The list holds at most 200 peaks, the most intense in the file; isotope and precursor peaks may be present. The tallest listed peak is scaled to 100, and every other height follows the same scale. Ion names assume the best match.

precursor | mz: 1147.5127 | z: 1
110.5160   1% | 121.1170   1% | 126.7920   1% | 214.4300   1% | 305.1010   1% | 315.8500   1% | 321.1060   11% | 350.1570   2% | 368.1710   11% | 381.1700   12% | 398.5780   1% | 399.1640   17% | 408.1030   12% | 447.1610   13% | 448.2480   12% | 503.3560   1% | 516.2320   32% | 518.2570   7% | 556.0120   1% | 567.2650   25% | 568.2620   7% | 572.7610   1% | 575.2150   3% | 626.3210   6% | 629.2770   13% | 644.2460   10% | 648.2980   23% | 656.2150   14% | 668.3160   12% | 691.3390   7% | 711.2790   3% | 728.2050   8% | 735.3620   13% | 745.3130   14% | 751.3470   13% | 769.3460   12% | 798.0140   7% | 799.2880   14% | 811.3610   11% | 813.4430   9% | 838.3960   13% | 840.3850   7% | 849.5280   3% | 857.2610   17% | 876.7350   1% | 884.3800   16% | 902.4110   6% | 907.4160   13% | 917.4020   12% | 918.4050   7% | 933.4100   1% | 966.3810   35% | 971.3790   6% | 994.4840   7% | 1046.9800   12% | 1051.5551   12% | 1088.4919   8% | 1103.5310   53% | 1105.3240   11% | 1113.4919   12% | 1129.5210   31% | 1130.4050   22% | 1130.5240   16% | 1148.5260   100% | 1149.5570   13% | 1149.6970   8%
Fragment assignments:
368.1710 → b3+
567.2650 → b5+
568.2620 → b5+ 13C
668.3160 → b6+
751.3470 → b7-H2O+
917.4020 → y8+
918.4050 → y8+ 13C
Peptide call: MVHQATTSSW (confidence 0.99)
Elemental formula: C49H74N14O16S
Theoretical neutral mass: 1146.5128 Da
Mass error: -6.4 ppm
Bond coverage: 4 of 9
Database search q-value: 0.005

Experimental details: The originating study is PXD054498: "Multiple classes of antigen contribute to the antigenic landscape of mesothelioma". Species of origin: Homo sapiens. Digestion enzyme: none used. The mass spectrometer used for acquisition was Bruker Daltonics timsTOF series.